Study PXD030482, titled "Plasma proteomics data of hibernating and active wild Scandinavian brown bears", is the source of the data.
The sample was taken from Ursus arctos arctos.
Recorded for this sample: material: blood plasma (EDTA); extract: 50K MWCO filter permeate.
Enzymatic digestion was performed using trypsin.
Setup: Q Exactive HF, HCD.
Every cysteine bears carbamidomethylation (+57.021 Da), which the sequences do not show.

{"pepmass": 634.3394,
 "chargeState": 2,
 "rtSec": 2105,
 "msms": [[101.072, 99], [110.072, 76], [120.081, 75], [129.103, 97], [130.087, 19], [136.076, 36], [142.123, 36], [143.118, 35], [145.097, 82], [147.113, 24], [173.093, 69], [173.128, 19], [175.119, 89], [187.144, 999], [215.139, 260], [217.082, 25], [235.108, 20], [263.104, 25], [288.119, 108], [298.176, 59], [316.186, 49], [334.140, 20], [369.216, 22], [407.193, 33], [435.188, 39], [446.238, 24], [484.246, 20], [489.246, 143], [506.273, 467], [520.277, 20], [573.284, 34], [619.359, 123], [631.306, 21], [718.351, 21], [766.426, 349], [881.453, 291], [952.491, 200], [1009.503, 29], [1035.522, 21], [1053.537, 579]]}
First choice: TITADFIPSFR
Chance of being right: 0.99
Mods: none
Molecular formula: C59H90N14O17
Monoisotopic mass: 1266.6608 Da
Precursor mass error: +2.7 ppm
Cleavages seen: 7 of 10
Cleavage: one end was not made by the enzyme
Annotation: y1 +R at 175.119; y4 +PSF at 506.273; y5 +I at 619.359; y6 +F at 766.426; y7 +D at 881.453; y8 +A at 952.491; y9 +T at 1053.537; b2 +TI at 215.139; b3 +T at 316.186; y4-NH3 at 489.246; y9-H2O at 1035.522; b3-H2O at 298.176; b4-H2O at 369.216; b5-H2O at 484.246; b6-H2O at 631.306; a2 at 187.144; int(TA-CO) at 145.097; int(TA) at 173.093; int(SF) at 235.108; int(DF) at 263.104; int(TAD) at 288.119; int(ADF) at 334.140; int(TADF) at 435.188; Imm-F at 120.081